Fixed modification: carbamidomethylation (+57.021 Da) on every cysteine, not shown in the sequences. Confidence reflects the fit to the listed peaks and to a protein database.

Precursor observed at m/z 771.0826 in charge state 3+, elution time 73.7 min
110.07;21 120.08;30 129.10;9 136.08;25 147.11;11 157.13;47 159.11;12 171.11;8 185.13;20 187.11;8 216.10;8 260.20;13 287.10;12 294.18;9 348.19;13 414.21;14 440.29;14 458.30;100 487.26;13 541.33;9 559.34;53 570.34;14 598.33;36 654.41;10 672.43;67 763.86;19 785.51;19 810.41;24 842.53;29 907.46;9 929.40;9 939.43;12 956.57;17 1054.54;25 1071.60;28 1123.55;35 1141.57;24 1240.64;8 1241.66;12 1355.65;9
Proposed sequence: AIYLHPDPFSVDNGLLTPTLK
Estimated confidence: confident
Alternatives: none in contention
Bonds covered: 15 of 20
From protein: Long-chain-fatty-acid--CoA ligase (LOC116286490, A0A6P8H8X4)
Position in protein: 644-664
Observed mass: 2310.226 Da
Residues whose order the peaks leave open: A1-I2, L4-H5, P6-D7, F9-S10, P18-T19
Annotated peaks: 110.07 -> imm(H), 120.08 -> imm(F), 129.10 -> y1-18, 136.08 -> imm(Y), 147.11 -> y1, 157.13 -> a2, 159.11 -> internal-SV-28, 171.11 -> internal-GL, 185.13 -> b2, 187.11 -> internal-SV, 260.20 -> y2, 287.10 -> internal-DNG, 348.19 -> b3, 414.21 -> internal-YLH, 440.29 -> y4-18, 458.30 -> y4, 541.33 -> y5-18, 559.34 -> y5, 570.34 -> a5, 598.33 -> b5, 654.41 -> y6-18, 672.43 -> y6, 763.86 -> b14^2, 785.51 -> y7, 810.41 -> b7, 842.53 -> y8, 907.46 -> b8, 956.57 -> y9, 1071.60 -> y10, 1123.55 -> b10-18, 1141.57 -> b10, 1240.64 -> b11, 1355.65 -> b12

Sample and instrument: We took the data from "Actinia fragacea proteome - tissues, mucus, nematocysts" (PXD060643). Taxonomy: Actinia fragacea. Recorded for this sample: material: nematocysts; extract: SDT buffer protein extract, trypsin digest. The digestion used trypsin. Run on Q Exactive HF.